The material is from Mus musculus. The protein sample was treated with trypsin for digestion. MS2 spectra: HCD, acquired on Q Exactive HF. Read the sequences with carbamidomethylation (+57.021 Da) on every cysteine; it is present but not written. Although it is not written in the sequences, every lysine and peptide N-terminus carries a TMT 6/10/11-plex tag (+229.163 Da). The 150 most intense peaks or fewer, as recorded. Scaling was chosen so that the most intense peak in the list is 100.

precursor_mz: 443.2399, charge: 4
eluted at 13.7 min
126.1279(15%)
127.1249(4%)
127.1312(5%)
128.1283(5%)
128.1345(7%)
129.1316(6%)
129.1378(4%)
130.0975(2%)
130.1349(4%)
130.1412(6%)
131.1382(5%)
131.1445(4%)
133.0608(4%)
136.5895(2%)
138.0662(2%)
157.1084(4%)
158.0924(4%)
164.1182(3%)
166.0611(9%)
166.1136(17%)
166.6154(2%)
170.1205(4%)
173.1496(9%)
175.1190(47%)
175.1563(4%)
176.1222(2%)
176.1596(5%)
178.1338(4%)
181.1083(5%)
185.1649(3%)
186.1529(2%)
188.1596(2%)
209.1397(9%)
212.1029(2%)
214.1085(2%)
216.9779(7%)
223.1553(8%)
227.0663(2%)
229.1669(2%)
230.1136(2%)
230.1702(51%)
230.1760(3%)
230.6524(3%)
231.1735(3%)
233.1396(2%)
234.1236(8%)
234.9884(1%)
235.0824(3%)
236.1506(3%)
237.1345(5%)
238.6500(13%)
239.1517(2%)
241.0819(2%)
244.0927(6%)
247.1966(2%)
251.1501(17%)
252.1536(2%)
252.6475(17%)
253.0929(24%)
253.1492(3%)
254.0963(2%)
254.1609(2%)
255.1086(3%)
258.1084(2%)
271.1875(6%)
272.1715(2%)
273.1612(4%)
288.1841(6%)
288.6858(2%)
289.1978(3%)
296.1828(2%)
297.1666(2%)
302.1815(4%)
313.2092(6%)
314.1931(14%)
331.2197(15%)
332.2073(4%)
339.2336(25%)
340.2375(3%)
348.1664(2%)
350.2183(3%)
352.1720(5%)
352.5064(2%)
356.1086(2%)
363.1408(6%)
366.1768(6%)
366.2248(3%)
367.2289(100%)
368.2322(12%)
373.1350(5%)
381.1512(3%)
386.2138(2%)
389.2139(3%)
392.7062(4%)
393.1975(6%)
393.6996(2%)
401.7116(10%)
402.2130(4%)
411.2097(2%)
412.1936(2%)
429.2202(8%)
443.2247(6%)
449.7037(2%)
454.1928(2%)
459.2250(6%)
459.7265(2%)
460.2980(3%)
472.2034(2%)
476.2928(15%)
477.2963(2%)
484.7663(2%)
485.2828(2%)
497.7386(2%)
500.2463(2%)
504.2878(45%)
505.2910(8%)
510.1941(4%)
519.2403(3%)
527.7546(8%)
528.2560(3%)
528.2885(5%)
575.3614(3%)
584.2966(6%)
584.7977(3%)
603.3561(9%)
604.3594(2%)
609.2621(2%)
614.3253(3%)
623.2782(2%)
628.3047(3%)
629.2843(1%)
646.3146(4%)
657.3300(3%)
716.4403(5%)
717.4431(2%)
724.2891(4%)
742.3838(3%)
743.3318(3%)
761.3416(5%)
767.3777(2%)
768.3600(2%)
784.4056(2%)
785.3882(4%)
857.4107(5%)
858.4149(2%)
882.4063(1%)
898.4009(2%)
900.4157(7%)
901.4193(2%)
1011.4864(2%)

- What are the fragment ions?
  [(175.1190, "y1"), (331.2197, "y2"), (166.1136, "y2++"), (273.1612, "y4++"), (401.7116, "y6++"), (459.2250, "y7++"), (527.7546, "y8++"), (352.1720, "y8+++"), (584.2966, "y9++"), (367.2289, "b1"), (504.2878, "b2"), (252.6475, "b2++"), (603.3561, "b3"), (302.1815, "b3++"), (716.4403, "b4"), (484.7663, "b6++"), (157.1084, "y1-H2O"), (158.0924, "y1-NH3"), (313.2092, "y2-H2O"), (314.1931, "y2-NH3"), (429.2202, "y3-NH3"), (528.2885, "y4-NH3"), (657.3300, "y5-NH3"), (784.4056, "y6-H2O"), (785.3882, "y6-NH3"), (392.7062, "y6-H2O++"), (393.1975, "y6-NH3++"), (900.4157, "y7-NH3"), (519.2403, "y8-NH3++"), (339.2336, "a1"), (476.2928, "a2"), (575.3614, "a3"), (209.1397, "int. HV-CO"), (223.1553, "int. LH-CO"), (230.1136, "int. QE-CO"), (237.1345, "int. HV"), (244.0927, "int. DQ"), (251.1501, "int. LH"), (253.0929, "int. HD"), (258.1084, "int. QE"), (350.2183, "int. HVL"), (366.1768, "int. LHD"), (373.1350, "int. DQE"), (381.1512, "int. HDQ"), (472.2034, "int. DQEV"), (500.2463, "int. EVDR"), (510.1941, "int. HDQE"), (230.1702, "cleaved tag"), (126.1279, "tag reporter"), (127.1249, "tag reporter"), (127.1312, "tag reporter"), (128.1283, "tag reporter"), (128.1345, "tag reporter"), (129.1316, "tag reporter"), (129.1378, "tag reporter"), (130.1349, "tag reporter"), (130.1412, "tag reporter"), (131.1382, "tag reporter"), (131.1445, "tag reporter"), (166.6154, "y2++ 13C"), (176.1222, "y1 13C"), (231.1735, "cleaved tag 13C"), (252.1536, "int. LH 13C"), (253.1492, "b2++ 13C"), (254.0963, "int. HD 13C"), (340.2375, "a1 13C"), (352.5064, "y8+++ 13C"), (368.2322, "b1 13C"), (393.6996, "y6-NH3++ 13C"), (402.2130, "y6++ 13C"), (459.7265, "y7++ 13C"), (477.2963, "a2 13C"), (505.2910, "b2 13C"), (528.2560, "y8++ 13C"), (584.7977, "y9++ 13C"), (604.3594, "b3 13C"), (717.4431, "b4 13C"), (901.4193, "y7-NH3 13C")]

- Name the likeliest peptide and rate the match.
  1. HHVLHDQEVDRR | 99%

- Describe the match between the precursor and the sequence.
  The theoretical value, m/z 443.2394, yields a relative error of +1.2 ppm.